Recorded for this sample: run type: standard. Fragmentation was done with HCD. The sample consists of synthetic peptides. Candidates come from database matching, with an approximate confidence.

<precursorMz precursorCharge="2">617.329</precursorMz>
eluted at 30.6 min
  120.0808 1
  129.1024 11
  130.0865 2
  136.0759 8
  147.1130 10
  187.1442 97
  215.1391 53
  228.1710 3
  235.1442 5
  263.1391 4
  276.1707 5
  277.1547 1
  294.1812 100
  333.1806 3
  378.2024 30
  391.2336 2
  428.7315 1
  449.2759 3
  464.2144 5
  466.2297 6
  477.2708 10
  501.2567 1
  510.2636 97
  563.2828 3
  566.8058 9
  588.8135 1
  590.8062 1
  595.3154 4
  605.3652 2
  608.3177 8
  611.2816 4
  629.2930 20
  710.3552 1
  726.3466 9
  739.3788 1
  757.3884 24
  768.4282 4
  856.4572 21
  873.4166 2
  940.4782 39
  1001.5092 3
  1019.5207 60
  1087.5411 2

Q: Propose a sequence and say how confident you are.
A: TIYVKYGDFK
Match confidence: high
Other candidates: n/a

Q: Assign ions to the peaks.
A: y2 = 294.1812; y8^2+ = 510.2636; a2 = 187.1442; y8 = 1019.5207; b2 = 215.1391; b8 = 940.4782; b3 = 378.2024; y6 = 757.3884; y7 = 856.4572; y5 = 629.2930; y1-H2O = 129.1024; y1 = 147.1130; b4 = 477.2708; y9^2+ = 566.8058; imm. Y = 136.0759; y4 = 466.2297; internal-KYGD = 464.2144; internal-YV-CO = 235.1442; y2-H2O = 276.1707; b6 = 768.4282; internal-YV = 263.1391; y5-H2O = 611.2816; a4 = 449.2759; y8-H2O = 1001.5092; internal-VK = 228.1710; y1-NH3 = 130.0865; b5 = 605.3652; internal-YVK = 391.2336; b9 = 1087.5411; y7^2+ = 428.7315; y6-H2O = 739.3788; y8-H2O^2+ = 501.2567; y2-NH3 = 277.1547; imm. F = 120.0808

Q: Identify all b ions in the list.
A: b2, b3, b4, b5, b6, b8 and b9.

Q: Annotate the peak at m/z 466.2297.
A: Ion y4 is the peak at m/z 466.2297: the last 4 residues (GDFK), charge 1+.